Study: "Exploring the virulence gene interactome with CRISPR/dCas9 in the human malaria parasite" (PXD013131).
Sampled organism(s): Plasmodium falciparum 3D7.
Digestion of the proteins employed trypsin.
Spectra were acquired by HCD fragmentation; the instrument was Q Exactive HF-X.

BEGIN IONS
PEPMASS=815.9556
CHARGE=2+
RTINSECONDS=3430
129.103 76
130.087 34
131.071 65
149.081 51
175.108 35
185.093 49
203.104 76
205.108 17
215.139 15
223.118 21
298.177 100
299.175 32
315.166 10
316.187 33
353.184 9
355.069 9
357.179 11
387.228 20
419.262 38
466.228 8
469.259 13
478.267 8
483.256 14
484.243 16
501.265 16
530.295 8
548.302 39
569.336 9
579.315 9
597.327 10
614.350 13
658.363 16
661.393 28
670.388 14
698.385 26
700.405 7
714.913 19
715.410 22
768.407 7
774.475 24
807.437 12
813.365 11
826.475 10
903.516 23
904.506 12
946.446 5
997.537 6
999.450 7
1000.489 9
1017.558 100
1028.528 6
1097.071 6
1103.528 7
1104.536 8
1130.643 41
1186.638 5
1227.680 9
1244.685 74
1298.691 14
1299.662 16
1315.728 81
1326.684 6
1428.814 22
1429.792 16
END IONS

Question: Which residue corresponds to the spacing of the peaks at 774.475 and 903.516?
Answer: For a gap of 129.041, the match is glutamate (E), with residue mass 129.043.

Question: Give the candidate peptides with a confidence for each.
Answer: TTIANINELIEGSKK
Confidence: 99%

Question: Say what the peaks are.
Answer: 419.262 (y4); 548.302 (y5 +E); 661.393 (y6 +I); 774.475 (y7 +L); 903.516 (y8 +E); 1017.558 (y9 +N); 1130.643 (y10 +I); 1244.685 (y11 +N); 1315.728 (y12 +A); 658.363 (y12++); 1428.814 (y13 +I); 714.913 (y13++); 203.104 (b2 +TT); 316.187 (b3 +I); 387.228 (b4 +A); 501.265 (b5 +N); 614.350 (b6 +I); 129.103 (y1-H2O); 130.087 (y1-NH3); 530.295 (y5-H2O); 1298.691 (y12-NH3); 185.093 (b2-H2O); 298.177 (b3-H2O); 483.256 (b5-H2O); 484.243 (b5-NH3); 597.327 (b6-NH3); 175.108 (a2); 807.437 (precursor-NH3++); 215.139 (int. TI); 357.179 (int. INE); 715.410 (y13++ 13C)

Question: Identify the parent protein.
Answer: Merozoite surface protein 1 (MSP1, Q8I0U8), residues 262 to 276.